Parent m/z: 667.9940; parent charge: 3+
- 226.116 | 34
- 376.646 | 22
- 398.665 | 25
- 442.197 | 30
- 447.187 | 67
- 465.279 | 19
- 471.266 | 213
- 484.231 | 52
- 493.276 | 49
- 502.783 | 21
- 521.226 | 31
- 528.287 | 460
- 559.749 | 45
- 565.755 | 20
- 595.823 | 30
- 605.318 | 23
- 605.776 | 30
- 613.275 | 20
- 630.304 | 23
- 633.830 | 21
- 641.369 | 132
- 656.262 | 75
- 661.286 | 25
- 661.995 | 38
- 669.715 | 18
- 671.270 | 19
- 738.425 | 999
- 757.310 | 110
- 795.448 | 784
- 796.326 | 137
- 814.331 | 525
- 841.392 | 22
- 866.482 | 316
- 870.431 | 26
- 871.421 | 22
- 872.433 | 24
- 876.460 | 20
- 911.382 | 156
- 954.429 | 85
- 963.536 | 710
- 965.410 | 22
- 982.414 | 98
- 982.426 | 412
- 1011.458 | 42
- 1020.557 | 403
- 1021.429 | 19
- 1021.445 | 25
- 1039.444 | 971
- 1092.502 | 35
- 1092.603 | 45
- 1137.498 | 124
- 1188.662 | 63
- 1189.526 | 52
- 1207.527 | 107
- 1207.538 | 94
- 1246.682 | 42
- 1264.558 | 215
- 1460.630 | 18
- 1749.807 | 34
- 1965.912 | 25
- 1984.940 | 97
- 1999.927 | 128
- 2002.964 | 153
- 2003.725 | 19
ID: no peptide assigned
Observed mass: 2000.960 Da

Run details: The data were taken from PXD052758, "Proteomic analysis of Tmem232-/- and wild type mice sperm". The analysed material came from Mus musculus. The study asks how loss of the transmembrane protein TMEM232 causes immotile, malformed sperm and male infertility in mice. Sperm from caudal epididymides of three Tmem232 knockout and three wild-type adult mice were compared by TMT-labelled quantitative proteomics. Sample conditions: material: sperm from caudal epididymis; time: 8 weeks old; multiplexed genotypes: Tmem232 knockout and wild type. The protein sample was treated with trypsin for digestion. The data come from timsTOF Pro. The peak lists were processed by MaxQuant, which moves fragments of known charge to their 1+ m/z.